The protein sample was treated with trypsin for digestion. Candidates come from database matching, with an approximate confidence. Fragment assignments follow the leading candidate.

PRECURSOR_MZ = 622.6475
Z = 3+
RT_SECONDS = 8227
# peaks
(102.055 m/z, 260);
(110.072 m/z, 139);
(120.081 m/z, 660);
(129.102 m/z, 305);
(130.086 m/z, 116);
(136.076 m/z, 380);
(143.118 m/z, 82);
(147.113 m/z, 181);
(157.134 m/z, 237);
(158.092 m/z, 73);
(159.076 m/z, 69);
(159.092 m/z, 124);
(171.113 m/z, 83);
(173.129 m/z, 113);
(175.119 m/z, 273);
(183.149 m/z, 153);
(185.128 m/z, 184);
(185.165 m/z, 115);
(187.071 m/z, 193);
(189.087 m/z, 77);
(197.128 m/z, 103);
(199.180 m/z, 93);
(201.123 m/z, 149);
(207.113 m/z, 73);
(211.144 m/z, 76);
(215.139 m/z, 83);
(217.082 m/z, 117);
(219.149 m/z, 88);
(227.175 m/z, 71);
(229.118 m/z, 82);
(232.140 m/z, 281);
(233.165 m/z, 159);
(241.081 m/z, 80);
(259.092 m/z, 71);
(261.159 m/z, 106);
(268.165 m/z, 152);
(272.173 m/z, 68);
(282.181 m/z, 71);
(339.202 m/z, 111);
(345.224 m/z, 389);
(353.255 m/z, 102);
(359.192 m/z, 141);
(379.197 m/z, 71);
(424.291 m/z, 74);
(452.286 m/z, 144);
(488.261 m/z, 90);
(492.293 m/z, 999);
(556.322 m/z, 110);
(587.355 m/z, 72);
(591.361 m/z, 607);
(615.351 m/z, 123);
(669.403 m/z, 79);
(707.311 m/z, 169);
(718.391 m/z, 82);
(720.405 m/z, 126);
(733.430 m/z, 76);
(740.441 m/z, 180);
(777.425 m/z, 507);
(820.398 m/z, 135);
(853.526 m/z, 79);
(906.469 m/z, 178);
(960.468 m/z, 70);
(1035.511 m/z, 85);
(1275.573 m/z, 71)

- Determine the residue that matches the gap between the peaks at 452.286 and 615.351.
  The two peaks differ by 163.065; this matches tyrosine (Y), residue mass 163.063.

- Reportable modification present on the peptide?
  None.

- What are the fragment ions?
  {"y(1)+ +R": 175.119, "y(2)+ +G": 232.140, "y(3)+ +L": 345.224, "y(4)+ +F": 492.293, "y(5)+ +V": 591.361, "y(6)+ +E": 720.405, "y(7)+ +G": 777.425, "y(8)+ +E": 906.469, "y(9)+ +E": 1035.511, "b(2)+ +LG": 171.113, "b(3)+ +P": 268.165, "b(5)+ +LA": 452.286, "b(6)+ +Y": 615.351, "b(9)+ +SEE": 960.468, "b(12)+ +EGE": 1275.573, "y(1)-NH3+": 158.092, "a(2)+": 143.118, "a(5)+": 424.291, "a(6)+": 587.355, "int LA-CO": 157.134, "int EG-CO": 159.076, "int PL-CO": 183.149, "int LA": 185.128, "int EG": 187.071, "int SE-CO": 189.087, "int EV-CO": 201.123, "int PL": 211.144, "int SE": 217.082, "int EV": 229.118, "int FL-CO": 233.165, "int EE-H2O": 241.081, "int EE": 259.092, "int FL": 261.159, "int PLA": 282.181, "int GPLA": 339.202, "imm E": 102.055, "imm F": 120.081, "imm Y": 136.076}

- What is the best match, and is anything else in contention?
  LGPLAYSEEEGEVFLGR
Reliability: secure

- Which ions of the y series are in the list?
  y1, y2, y3, y4, y5, y6, y7, y8 and y9.

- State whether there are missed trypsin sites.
  None were missed.

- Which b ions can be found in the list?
  b2, b3, b5, b6, b9 and b12.

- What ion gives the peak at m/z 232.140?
  mz=232.140; ion=y(2)+; description=the last 2 residues (GR), charge 1+